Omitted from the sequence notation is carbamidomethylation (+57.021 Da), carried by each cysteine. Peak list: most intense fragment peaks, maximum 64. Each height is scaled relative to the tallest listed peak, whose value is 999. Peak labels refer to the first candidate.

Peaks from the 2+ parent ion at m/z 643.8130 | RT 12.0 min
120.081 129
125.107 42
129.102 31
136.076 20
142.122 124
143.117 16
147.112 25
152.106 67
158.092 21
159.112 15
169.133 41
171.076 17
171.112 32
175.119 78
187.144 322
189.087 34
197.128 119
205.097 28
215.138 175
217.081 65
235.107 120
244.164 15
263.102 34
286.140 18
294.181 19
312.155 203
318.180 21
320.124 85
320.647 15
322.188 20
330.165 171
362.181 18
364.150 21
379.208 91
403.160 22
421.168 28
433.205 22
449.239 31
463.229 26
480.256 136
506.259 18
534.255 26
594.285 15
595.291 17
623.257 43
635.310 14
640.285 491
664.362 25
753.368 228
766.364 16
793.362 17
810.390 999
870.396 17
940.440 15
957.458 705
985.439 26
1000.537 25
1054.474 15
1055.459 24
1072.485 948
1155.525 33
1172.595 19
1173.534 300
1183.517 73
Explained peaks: 175.119 y1 +R, 322.188 y2 +F, 379.208 y3 +G, 480.256 y4 +T, 640.285 y5 +C, 320.647 y5++, 753.368 y6 +L, 810.390 y7 +G, 957.458 y8 +F, 1072.485 y9 +D, 1173.534 y10 +T, 215.138 b2 +LT, 330.165 b3 +D, 534.255 b5 +FG, 158.092 y1-NH3, 362.181 y3-NH3, 463.229 y4-NH3, 623.257 y5-NH3, 793.362 y7-NH3, 940.440 y8-NH3, 1054.474 y9-H2O, 1055.459 y9-NH3, 1155.525 y10-H2O, 197.128 b2-H2O, 312.155 b3-H2O, 187.144 a2, 506.259 a5, 143.117 internal GL-CO, 171.112 internal GL, 189.087 internal TD-CO, 205.097 internal FG, 217.081 internal TD, 235.107 internal DF-CO, 263.102 internal DF, 318.180 internal FGL, 320.124 internal DFG, 364.150 internal TDF, 421.168 internal TDFG, 433.205 internal DFGL, 120.081 imm(F)
Sequence: LTDFGLCTGFR
Assignment confidence: 99%
Mods: only the fixed ones
Formula: C57H87N15O17S
Theoretical neutral mass: 1285.6125 Da
Intensity explained: 89%
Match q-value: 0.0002
Measured neutral mass: 1285.611 Da

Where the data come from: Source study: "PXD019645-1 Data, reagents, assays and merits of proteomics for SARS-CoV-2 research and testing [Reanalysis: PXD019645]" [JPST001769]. The enzyme used for digestion was trypsin. MS used: Orbitrap Fusion Lumos.